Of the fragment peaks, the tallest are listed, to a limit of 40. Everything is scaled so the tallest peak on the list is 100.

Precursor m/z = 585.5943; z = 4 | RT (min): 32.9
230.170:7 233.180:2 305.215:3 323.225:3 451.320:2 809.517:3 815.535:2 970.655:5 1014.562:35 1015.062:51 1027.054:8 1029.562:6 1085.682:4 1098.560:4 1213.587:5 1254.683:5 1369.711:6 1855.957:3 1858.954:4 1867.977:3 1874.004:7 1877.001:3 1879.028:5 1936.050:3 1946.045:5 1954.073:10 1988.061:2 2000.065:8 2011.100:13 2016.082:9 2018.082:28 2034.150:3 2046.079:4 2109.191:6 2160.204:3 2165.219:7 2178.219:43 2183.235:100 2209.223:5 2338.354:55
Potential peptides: {"(tmtpro)-SK(tmtpro)GEEDDK(tmtpro)SK(tmtpro)": "90%"}
Formula: C76[13C]28H175N17[15N]8O33 | Mass error: -0.2 ppm | Explained intensity: 5% | Cleavages seen: 3 of 9 | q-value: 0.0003 | Protein's organism: Rattus norvegicus | Stretches of unproven order: S1-D6, K8-S9
Peaks accounted for: 1369.711: b(7) | 970.655: y(3) | 1254.683: b(6) | 1085.682: y(4) | 305.215: tag ion | 451.320: y(1)

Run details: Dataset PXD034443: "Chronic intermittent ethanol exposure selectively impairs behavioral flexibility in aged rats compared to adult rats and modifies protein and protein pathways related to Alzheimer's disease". The sample was obtained from Rattus norvegicus. Conditions of this sample: material: hippocampus; time: young adult (8 weeks old at start); tmt mix: ethanol gavage and water gavage rats; fraction: 4. Protein cleavage by trypsin. Tandem mass spectra were obtained on Q Exactive HF.